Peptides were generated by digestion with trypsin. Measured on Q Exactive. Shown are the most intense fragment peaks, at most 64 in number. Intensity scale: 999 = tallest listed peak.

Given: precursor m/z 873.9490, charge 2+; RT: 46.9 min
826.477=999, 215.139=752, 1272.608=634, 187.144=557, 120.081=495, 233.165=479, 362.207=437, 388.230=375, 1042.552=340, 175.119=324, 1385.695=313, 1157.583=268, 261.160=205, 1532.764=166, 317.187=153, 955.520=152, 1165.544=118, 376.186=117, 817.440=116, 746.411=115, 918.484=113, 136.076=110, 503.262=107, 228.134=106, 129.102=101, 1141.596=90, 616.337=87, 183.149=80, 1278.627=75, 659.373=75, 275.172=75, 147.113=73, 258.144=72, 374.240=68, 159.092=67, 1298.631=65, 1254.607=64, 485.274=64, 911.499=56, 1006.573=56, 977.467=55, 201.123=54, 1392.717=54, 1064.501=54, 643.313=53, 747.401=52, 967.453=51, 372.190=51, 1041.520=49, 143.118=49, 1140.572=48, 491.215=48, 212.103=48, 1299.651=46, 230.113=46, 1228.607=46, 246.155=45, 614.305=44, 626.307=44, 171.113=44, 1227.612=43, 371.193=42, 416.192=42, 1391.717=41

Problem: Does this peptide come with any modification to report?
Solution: No modifications to list.

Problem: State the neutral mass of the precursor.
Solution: Computed: 1745.883 Da. Method: (m/z − 1.00728) × 2.

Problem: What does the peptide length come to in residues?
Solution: Residues: 16.

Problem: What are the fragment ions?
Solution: 175.119 [y1 +R]; 246.155 [y2 +A]; 388.230 [y4 +AA]; 503.262 [y5 +D]; 616.337 [y6 +L]; 826.477 [y8 +PI]; 955.520 [y9 +E]; 1042.552 [y10 +S]; 1157.583 [y11 +D]; 1272.608 [y12 +D]; 1385.695 [y13 +I]; 1532.764 [y14 +F]; 215.139 [b2 +TL]; 362.207 [b3 +F]; 1254.607 [y12-H2O]; 187.144 [a2]; 233.165 [int(LF-CO)]; 261.160 [int(LF)]; 371.193 [int(LDAA)]; 376.186 [int(FID)]; 491.215 [int(FIDD)]; 120.081 [imm. F]

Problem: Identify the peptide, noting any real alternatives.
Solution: TLFIDDSEPILDAAAR
Probability correct: 0.99
Could also be: none close

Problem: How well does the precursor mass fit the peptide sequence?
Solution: Computed m/z 873.9491, giving -0.1 ppm error.

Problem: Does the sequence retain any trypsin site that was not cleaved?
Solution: Missed cleavages: none.

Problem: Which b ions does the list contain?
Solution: b2 and b3.

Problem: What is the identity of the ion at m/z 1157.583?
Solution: m/z 1157.583 is assigned as y11, that is, the last 11 residues (DSEPILDAAAR), charge 1+.